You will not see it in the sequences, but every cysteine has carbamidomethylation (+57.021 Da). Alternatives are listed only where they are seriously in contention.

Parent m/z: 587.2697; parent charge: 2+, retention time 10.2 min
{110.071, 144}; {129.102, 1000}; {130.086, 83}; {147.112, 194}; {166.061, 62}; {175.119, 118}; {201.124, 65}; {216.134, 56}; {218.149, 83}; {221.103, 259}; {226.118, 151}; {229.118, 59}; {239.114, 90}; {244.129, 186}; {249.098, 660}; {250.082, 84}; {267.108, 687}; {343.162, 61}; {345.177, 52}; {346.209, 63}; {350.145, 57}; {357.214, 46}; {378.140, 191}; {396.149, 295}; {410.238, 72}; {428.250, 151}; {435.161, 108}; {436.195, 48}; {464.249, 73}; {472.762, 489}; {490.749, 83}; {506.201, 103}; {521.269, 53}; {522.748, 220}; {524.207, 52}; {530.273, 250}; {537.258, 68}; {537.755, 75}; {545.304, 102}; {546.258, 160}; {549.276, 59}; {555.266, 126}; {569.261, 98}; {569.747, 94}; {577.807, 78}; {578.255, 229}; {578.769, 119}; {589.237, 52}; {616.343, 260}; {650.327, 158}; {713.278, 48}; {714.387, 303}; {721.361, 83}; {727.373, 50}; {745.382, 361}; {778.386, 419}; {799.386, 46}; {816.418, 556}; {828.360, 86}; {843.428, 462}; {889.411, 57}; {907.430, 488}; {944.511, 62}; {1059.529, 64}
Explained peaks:
y1 +R: 175.119
y3 +M[+15.9949]N: 436.195
y4 +I: 549.276
y5 +T: 650.327
y6 +A: 721.361
y7 +G: 778.386
y8 +E: 907.430
y9++ +H: 522.748
b2 +EH: 267.108
b3 +E: 396.149
b5 +GA: 524.207
y7-CH4SO: 714.387
y8-CH4SO: 843.428
y8-H2O: 889.411
y9-CH4SO++: 490.749
b2-H2O: 249.098
b3-H2O: 378.140
b4-H2O: 435.161
b5-H2O: 506.201
a2: 239.114
precursor-CH4SO++: 555.266
precursor-H2O++: 578.255
Imm-H: 110.071
Top hit: EHEGATIM[+15.9949]NR
ID confidence: confident
Mods: oxidation on M8
Elemental formula: C46H76N16O18S
Monoisotopic mass: 1172.5244 Da
Precursor error: +0.4 ppm
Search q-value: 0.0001
Observed mass: 1172.525 Da
Order not shown by the fragments: M8-N9
Probable co-eluting peptide: IDKAEAAQQAK (2+), giving y1 147.112, y2 218.149, b2 229.118, y3 346.209, b3 357.214, b4 428.250, y5 545.304, y6 616.343, y7 745.382, y8 816.418, y9 944.511

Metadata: Species of origin: Marchantia polymorpha. Sample details: run type: fraction series; material: thallus with rhizoids; pooled conditions: Tak-1, Tak-2, Mpfer-1, Mpmri-1; extract: strong cation exchange fractionation; fraction: SCX fraction 7. Protease: trypsin. The instrument was Q Exactive Plus, and the fragmentation method was HCD.